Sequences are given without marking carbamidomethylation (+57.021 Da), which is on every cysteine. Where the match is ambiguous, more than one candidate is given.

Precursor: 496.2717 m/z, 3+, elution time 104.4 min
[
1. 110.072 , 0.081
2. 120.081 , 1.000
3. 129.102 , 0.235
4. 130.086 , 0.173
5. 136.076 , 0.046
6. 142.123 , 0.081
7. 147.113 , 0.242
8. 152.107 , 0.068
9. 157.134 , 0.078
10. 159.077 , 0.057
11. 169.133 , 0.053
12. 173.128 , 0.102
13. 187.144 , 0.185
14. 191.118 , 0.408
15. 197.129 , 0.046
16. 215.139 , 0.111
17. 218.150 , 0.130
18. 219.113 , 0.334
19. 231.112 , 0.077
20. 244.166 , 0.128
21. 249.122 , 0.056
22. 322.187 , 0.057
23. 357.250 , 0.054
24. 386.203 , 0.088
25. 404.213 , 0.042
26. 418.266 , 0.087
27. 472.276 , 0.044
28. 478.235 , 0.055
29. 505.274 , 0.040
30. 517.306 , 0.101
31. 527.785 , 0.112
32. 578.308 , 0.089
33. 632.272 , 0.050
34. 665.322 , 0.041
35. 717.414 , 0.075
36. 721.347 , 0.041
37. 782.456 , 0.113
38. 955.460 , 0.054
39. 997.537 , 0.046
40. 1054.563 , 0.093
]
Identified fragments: 147.113: y1; 218.150: y2; 418.266: y4; 782.456: y8; 997.537: y11; 1054.563: y12; 527.785: y12 2+; 578.308: y13 2+; 219.113: b2; 129.102: y1-H2O; 130.086: y1-NH3; 191.118: a2; 159.077: internal TG; 187.144: internal LT-CO; 197.129: internal LT-H2O; 215.139: internal LT; 110.072: immonium H; 120.081: immonium F
Best candidate: FALTGGGTGGHLSIAK, confident, 99%
Modified residues: none
Chemical formula: C66H107N19O20
Source protein: UDP-N-acetylglucosamine--N-acetylmuramyl-(pentapeptide) pyrophosphoryl-undecaprenol N-acetylglucosamine transferase (murG, O25770)
Protein positions: 3-18
Species: Helicobacter pylori
Observed mass: 1485.793 Da

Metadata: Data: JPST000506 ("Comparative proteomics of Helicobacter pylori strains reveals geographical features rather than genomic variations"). Recorded for this sample: organism: Helicobacter pylori. Proteins were cut into peptides with trypsin.